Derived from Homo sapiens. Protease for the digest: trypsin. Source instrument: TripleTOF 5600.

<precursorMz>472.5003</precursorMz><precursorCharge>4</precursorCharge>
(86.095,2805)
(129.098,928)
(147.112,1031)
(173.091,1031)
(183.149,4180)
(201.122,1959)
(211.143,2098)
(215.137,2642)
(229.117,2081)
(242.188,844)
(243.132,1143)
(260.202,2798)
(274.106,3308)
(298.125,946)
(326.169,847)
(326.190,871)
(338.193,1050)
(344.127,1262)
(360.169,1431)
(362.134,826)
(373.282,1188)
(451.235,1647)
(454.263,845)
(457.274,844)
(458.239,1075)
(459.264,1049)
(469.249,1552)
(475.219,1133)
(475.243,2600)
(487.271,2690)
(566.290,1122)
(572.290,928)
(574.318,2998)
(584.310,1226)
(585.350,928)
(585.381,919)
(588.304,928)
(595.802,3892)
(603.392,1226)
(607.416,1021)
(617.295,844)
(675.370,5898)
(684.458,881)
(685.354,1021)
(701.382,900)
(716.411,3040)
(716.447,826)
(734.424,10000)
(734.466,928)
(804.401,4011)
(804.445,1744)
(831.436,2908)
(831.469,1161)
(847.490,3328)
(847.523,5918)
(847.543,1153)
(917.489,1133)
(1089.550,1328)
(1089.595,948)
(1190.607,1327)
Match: ATISNPITGDLETVHYR [firm]
Modified residues: none; Precursor mass error: +9.9 ppm; Bond coverage: 9 of 16; Species: Homo sapiens; Observed mass: 1885.972 Da
Peak annotations: 475.243 -> y3, 574.318 -> y4, 675.370 -> y5, 804.401 -> y6, 917.489 -> y7, 1089.550 -> y9, 1190.607 -> y10, 595.802 -> y10(2+), 572.290 -> y15(3+), 173.091 -> b2, 584.310 -> b6, 469.249 -> b5-H2O, 566.290 -> b6-H2O, 274.106 -> internal TGD, 86.095 -> imm. L/I